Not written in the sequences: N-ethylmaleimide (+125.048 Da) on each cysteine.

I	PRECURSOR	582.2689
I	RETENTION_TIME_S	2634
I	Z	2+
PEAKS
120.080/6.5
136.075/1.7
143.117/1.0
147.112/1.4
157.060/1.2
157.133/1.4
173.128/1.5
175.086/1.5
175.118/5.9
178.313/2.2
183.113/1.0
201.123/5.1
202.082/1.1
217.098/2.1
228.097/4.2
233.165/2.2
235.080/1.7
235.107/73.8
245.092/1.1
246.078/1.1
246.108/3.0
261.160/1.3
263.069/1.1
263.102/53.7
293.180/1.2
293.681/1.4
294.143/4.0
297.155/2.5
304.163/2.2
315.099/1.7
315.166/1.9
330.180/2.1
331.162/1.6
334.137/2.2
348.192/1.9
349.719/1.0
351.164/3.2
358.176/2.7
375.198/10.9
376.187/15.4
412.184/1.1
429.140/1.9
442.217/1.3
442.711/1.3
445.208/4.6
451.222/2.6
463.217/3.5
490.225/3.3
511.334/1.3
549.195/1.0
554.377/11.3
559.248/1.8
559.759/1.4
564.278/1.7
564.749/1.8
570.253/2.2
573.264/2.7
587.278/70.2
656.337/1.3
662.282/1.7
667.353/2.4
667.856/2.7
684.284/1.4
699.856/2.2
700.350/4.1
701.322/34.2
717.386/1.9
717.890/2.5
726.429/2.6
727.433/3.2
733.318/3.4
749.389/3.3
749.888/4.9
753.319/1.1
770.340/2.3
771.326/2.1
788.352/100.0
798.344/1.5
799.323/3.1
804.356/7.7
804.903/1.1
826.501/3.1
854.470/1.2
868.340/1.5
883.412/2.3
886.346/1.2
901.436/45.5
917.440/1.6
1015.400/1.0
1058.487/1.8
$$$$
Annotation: 175.118 -> y1 +R, 304.163 -> y2 +E, 375.198 -> y3 +A, 490.225 -> y4 +D, 587.278 -> y5 +P, 294.143 -> y5++, 701.322 -> y6 +N, 351.164 -> y6++, 788.352 -> y7 +S, 901.436 -> y8 +L, 451.222 -> y8++, 263.102 -> b2 +DF, 376.187 -> b3 +L, 463.217 -> b4 +S, 570.253 -> y5-NH3, 770.340 -> y7-H2O, 442.217 -> y8-H2O++, 442.711 -> y8-NH3++, 245.092 -> b2-H2O, 358.176 -> b3-H2O, 445.208 -> b4-H2O, 559.248 -> b5-H2O, 771.326 -> b7-H2O, 235.107 -> a2, 348.192 -> a3, 573.264 -> precursor-H2O++, 173.128 -> internal LS-CO, 183.113 -> internal LS-H2O, 201.123 -> internal LS, 202.082 -> internal SN, 233.165 -> internal FL-CO, 261.160 -> internal FL, 297.155 -> internal LSN-H2O, 315.166 -> internal LSN, 120.080 -> imm(F)
Assignment: DFLSNPDAER
Posterior probability: 99%
Other possibilities: nothing close
Modifications: none
Formula: C49H74N14O19
Precursor mass error: -1.9 ppm
Matched intensity: 80%
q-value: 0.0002
Observed mass: 1162.523 Da
Stretches of unproven order: D1-F2

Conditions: Species listed for the study: Yarrowia lipolytica and Rhodotorula toruloides. Sample details: strain: IFO0880; material: cells; method: label-free data-dependent acquisition, Orbitrap Fusion Lumos. Peptides were generated by digestion with trypsin. The method of fragmentation was HCD.